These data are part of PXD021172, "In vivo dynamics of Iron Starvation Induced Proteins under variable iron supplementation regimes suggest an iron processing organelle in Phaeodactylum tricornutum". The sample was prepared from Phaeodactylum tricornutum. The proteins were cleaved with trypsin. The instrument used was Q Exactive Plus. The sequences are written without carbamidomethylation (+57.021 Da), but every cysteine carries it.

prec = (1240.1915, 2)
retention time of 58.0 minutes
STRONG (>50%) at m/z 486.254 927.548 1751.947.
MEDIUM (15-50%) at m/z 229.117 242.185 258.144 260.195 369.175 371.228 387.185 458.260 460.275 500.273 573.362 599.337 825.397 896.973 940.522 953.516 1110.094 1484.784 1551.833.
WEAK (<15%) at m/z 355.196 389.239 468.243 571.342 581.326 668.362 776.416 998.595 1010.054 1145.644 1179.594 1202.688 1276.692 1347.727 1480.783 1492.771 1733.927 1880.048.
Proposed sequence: VETGVIKPGIHAMFAPSGIIAEIK via the M+1 peak
Probability correct: 99%
Modified residues: none
Formula: C114H188N28O31S
Backbone bonds with an ion: 16 of 23
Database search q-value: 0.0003
Taxon: Phaeodactylum tricornutum
Precursor neutral mass: 2478.368 Da (M+1 peak)
Ion assignments:
- 229.117: b_2
- 242.185: y_2-18
- 258.144: internal TGV
- 260.195: y_2
- 355.196: internal PSGI
- 369.175: b_4-18
- 371.228: y_3-18
- 387.185: b_4
- 389.239: y_3
- 458.260: a_5
- 460.275: y_4
- 468.243: b_5-18
- 486.254: b_5
- 571.342: a_6
- 573.362: y_5
- 581.326: b_6-18
- 599.337: b_6
- 776.416: b_15^2+
- 896.973: b_18^2+
- 927.548: y_9
- 940.522: y_18^2+
- 953.516: b_19^2+
- 998.595: y_10
- 1010.054: b_20^2+
- 1110.094: b_22^2+
- 1145.644: y_11
- 1202.688: b_12
- 1276.692: y_12
- 1347.727: y_13
- 1480.783: b_14
- 1484.784: y_14
- 1551.833: b_15
- 1733.927: y_17-18
- 1751.947: y_17
- 1880.048: y_18